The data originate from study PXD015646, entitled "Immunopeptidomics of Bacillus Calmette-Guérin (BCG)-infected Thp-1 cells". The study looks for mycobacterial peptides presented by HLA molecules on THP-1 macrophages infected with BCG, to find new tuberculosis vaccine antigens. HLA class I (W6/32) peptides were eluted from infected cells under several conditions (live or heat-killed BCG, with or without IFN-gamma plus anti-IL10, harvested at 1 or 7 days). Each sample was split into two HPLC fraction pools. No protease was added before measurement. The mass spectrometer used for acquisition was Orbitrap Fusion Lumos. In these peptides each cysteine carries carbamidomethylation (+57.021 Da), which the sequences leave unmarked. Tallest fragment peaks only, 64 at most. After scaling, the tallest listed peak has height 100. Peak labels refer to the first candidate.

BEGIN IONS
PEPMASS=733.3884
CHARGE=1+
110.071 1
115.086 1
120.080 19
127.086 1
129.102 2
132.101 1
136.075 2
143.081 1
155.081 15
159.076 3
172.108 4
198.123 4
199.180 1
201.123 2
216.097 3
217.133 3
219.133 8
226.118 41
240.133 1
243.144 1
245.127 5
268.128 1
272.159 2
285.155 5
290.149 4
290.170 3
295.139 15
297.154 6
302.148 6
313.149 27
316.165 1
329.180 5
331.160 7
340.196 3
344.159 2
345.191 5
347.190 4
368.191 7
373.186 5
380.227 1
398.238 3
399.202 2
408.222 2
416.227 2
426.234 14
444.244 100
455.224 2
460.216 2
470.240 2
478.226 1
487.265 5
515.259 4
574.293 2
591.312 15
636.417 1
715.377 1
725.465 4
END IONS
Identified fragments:
132.101 y1 +L
219.133 y2 +S
290.170 y3 +A
347.190 y4 +G
444.244 y5 +P
591.312 y6 +F
143.081 b2 +AA
290.149 b3 +F
515.259 b6 +PGA
201.123 y2-H2O
272.159 y3-H2O
329.180 y4-H2O
426.234 y5-H2O
115.086 a2
487.265 a6
715.377 p-H2O
127.086 internal PG-CO
155.081 internal PG
159.076 internal AS
216.097 internal GAS
217.133 internal FP-CO
226.118 internal PGA
245.127 internal FP
302.148 internal FPG
313.149 internal PGAS
316.165 internal AFP
373.186 internal AFPG
120.080 immonium F
Peptide candidates: {"AAFPGASL": "95%", "AAFPQSL": "5%"}
Theoretical neutral mass: 732.3806 Da
Share of listed intensity explained: 76%
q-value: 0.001
From protein: DAZ-associated protein 2 (DAZAP2, Q15038)
Location: 63-70
Stretches of unproven order: none